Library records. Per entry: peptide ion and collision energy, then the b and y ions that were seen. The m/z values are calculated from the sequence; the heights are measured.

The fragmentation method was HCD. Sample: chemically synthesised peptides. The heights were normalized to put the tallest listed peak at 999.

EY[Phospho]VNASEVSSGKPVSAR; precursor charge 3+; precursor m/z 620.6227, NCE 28
175.1190 30 y1
265.1583 30 y5++
333.1881 30 y3
357.7165 10 y7++
373.0795 140 b2
401.2325 90 y8++
444.7485 270 y9++
472.1479 40 b3
494.2827 280 y10++
529.3093 440 y5
558.8040 220 y11++
586.1909 10 b4
602.3200 829 y12++
637.8386 649 y13++
657.2280 30 b5
657.4042 40 y6
694.8600 999 y14++
714.4257 100 y7
744.3943 460 y15++
801.4577 140 y8
865.9091 50 y16++
873.3026 30 b7
888.4897 300 y9
987.5582 80 y10
1116.6007 40 y11
1203.6328 30 y12

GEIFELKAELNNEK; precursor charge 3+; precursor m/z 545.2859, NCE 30
147.1128 110 y1
187.0713 390 b2
276.1554 30 y2
300.1554 100 b3
390.1983 200 y3
473.2536 140 y8++
504.2412 70 y4
529.7957 260 y9++
594.3170 230 y10++
617.3253 130 y5
667.8512 999 y11++
724.3932 420 y12++
746.3679 130 y6
817.4050 350 y7
945.5000 140 y8
1058.5841 80 y9
1187.6266 30 y10

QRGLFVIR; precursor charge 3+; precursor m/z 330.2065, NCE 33
175.1190 999 y1
285.1670 110 b2
288.2030 949 y2
342.1884 320 b3
387.2714 939 y3
455.2725 430 b4
534.3398 260 y4
602.3409 230 b5

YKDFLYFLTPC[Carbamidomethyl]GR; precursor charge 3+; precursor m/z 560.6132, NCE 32
175.1190 30 y1
232.1404 30 y2
245.1156 290 y4++
292.1656 40 b2
295.6394 80 y5++
392.1711 80 y3
407.1925 40 b3
489.2238 999 y4
554.2609 30 b4
590.2715 509 y5
667.3450 110 b5
703.3556 300 y6
830.4083 160 b6
850.4240 100 y7
977.4767 170 b7
1013.4873 10 y8
1090.5608 30 b8

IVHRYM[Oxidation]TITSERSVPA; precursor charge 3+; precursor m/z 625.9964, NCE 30
187.1077 739 y2
213.1598 120 b2
335.1952 20 b5++
350.2187 50 b3
408.7129 90 b6++
459.2367 200 b7++
480.2614 10 y9++
506.3198 20 b4
515.7787 80 b8++
529.3093 30 y5
566.3026 40 b9++
658.3519 40 y6
745.3839 180 y7
752.3904 10 b12++
763.8852 160 y13++
795.9065 70 b13++
816.4185 20 b6
832.4147 999 y14++
845.4407 490 b14++
846.4316 719 y8
881.9489 160 y15++
917.4662 40 b7
959.5156 60 y9
1030.5503 20 b8
1060.5634 40 y10

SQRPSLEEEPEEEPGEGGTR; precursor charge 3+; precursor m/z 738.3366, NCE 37
175.1190 50 y1
216.0979 40 b2
333.1881 20 y3
337.1668 160 y7++
372.1990 150 b3
390.2096 220 y4
399.7089 20 b7++
464.2302 30 b8++
519.2521 50 y5
528.7515 20 b9++
556.2838 50 b5
576.2736 160 y6
577.2778 60 b10++
579.2571 70 y11++
669.3679 100 b6
673.3264 999 y7
798.4105 200 b7
802.3690 160 y8
927.4531 250 b8
931.4116 190 y9
1056.4956 410 b9
1060.4541 110 y10
1157.5070 200 y11
1282.5909 30 b11
1411.6335 20 b12
1540.6761 20 b13

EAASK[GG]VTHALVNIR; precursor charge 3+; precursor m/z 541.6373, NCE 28
175.1190 50 y1
201.0870 160 b2
272.1241 30 b3
288.2030 10 y2
343.2214 10 y6++
359.1561 10 b4
401.2087 20 b7++
402.2459 90 y3
411.7509 210 y7++
462.2747 240 y8++
501.3144 250 y4
511.8089 410 y9++
614.3984 320 y5
632.8779 490 y10++
676.3939 839 y11++
685.4355 340 y6
711.9124 999 y12++
747.4310 150 y13++
822.4944 100 y7
923.5421 100 y8
1022.6105 50 y9

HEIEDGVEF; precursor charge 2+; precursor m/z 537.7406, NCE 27
166.0863 859 y1
267.1088 100 b2
295.1288 130 y2
312.6348 30 b5++
341.1456 40 b6++
380.1928 80 b3
390.6798 30 b7++
509.2354 80 b4
624.2624 100 b5
681.2839 729 b6
780.3522 999 b7
909.3948 699 b8

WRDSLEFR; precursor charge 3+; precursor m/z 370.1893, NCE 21
175.1190 70 y1
273.1270 70 b4++
282.6606 20 y4++
322.1874 559 y2
329.6690 30 b5++
343.1877 10 b2
394.1903 20 b6++
451.2299 999 y3
458.2146 40 b3
461.7407 300 y7++
545.2466 460 b4
564.3140 60 y4
651.3461 20 y5
658.3307 180 b5